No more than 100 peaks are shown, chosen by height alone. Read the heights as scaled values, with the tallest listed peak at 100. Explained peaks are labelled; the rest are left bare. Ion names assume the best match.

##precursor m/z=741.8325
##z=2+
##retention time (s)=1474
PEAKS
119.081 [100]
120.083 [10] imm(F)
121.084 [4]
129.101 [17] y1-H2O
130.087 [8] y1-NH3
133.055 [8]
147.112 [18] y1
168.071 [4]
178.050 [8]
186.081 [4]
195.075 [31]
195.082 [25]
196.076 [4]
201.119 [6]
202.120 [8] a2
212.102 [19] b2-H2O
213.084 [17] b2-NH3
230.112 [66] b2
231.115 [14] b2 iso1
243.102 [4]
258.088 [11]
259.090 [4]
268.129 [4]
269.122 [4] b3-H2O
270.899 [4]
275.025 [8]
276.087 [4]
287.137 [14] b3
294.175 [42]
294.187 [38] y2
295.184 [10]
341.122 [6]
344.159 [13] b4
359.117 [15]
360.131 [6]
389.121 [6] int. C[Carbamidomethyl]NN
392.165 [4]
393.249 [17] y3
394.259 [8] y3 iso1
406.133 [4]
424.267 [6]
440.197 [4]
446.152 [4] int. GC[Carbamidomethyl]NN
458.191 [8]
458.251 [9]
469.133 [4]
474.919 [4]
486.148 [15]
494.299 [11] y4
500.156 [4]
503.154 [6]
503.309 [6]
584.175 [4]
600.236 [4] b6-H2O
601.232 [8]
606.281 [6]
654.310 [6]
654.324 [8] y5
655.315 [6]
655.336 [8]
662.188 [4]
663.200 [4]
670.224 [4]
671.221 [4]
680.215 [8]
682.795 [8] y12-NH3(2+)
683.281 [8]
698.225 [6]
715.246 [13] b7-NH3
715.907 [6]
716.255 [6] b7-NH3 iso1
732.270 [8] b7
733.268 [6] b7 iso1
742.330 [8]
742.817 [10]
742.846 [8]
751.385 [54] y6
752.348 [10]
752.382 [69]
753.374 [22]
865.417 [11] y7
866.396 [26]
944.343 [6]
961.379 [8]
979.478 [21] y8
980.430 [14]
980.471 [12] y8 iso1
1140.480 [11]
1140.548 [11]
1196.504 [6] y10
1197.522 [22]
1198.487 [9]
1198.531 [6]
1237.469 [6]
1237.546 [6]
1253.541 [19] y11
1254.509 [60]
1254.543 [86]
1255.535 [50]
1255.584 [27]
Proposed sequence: TQGGC[Carbamidomethyl]NNPC[Carbamidomethyl]TVFK (prob. 0.99)
Precursor mass error: +7.6 ppm
Matched intensity: 33%
Backbone bonds with an ion: 11 of 12
Precursor neutral mass: 1481.650 Da

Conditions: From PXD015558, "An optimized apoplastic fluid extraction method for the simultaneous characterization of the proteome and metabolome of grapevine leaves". Material from Vitis vinifera was analysed. The sample: material: leaf apoplastic fluid; extract: apoplastic proteins, methanol/ammonium acetate precipitated, in-gel trypsin digest. Protein digestion was performed with trypsin. Mass spectrometer: TripleTOF 6600.